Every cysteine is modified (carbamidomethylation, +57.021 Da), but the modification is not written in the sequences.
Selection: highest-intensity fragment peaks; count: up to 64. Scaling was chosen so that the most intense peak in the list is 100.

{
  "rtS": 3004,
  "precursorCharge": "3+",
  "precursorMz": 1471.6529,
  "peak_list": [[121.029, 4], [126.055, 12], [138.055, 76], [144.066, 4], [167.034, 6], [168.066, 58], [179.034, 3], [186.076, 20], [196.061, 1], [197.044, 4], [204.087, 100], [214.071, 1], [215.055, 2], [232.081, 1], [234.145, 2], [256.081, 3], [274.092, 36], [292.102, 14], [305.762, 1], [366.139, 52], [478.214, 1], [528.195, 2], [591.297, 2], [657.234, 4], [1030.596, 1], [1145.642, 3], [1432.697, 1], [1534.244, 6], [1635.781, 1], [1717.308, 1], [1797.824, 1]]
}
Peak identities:
* 204.087 = ox HexNAc
* 138.055 = ox HexNAc fragment
* 168.066 = ox HexNAc-2H2O
* 366.139 = ox HexHexNAc
* 274.092 = ox NeuAc-H2O
* 186.076 = ox HexNAc-H2O
* 292.102 = ox NeuAc
* 1534.244 = Y1++
* 144.066 = ox HexNAc fragment
* 657.234 = ox HexHexNAcNeuAc
* 1145.642 = b10+
* 528.195 = ox Hex2HexNAc
* 591.297 = y5+
* 234.145 = y2+
* 1432.697 = Y0++
* 1635.781 = Y2++
* 1030.596 = b9+
* 1797.824 = Y4++
* 478.214 = y4+
Match: SRVYLQGLIDCYLFGN(+1548.54)SSTVLEDSK
Reliability: high
Modifications: an N-glycan of composition HexNAc3Hex4NeuAc1 on N16 | Formula: C185H294N36O85S | Calculated monoisotopic mass: 4411.9510 Da | Protein: Serum amyloid A-4 protein (SAA4, P35542) | Protein positions: 79-103 | Organism: Homo sapiens | Precursor neutral mass: 4411.937 Da | Residues whose order the peaks leave open: S1-I9, C11-V20, E22-D23, S24-K25

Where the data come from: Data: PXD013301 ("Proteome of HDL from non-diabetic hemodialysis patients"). The origin of the sample is Homo sapiens. Recorded for this sample: material: HDL from plasma; clinical group: hemodialysis, non-diabetic. Cleaved with trypsin. Instrument: Q Exactive.